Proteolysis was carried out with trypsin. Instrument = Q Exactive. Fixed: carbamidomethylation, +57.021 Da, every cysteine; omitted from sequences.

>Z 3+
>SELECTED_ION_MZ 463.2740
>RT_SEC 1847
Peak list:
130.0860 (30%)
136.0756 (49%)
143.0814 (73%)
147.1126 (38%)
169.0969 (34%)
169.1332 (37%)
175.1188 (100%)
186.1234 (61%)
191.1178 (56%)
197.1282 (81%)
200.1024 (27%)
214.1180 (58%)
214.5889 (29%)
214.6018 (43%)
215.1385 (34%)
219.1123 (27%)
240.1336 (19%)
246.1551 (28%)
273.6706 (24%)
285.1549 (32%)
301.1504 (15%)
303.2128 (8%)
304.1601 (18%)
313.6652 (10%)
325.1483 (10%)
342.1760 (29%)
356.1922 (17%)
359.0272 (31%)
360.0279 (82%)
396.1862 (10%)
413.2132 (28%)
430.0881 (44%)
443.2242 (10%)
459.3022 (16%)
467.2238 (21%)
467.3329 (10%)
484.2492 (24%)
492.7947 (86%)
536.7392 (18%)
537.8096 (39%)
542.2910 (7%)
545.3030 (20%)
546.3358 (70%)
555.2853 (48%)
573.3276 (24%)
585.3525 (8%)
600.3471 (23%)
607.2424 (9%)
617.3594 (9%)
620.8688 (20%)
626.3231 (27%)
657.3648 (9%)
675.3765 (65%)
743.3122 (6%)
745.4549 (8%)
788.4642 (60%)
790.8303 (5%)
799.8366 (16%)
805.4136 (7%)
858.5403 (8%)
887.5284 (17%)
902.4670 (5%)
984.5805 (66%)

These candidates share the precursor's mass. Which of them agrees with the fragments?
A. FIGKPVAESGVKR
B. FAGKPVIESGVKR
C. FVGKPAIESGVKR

Candidate B. The number of matched b and y ions is 7 for A, 14 for B and 10 for C.

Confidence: 99%
Annotated peaks: y1 175.1188, y9²⁺ 492.7947, y5 546.3358, y9 984.5805, y6 675.3765, y7 788.4642, a2 191.1178, b2 219.1123, y5²⁺ 273.6706, b5-NH3 484.2492, b6 600.3471, y12²⁺ 620.8688, y8 887.5284, y4 459.3022, y6-H2O 657.3648, y2 303.2128, y11²⁺ 585.3525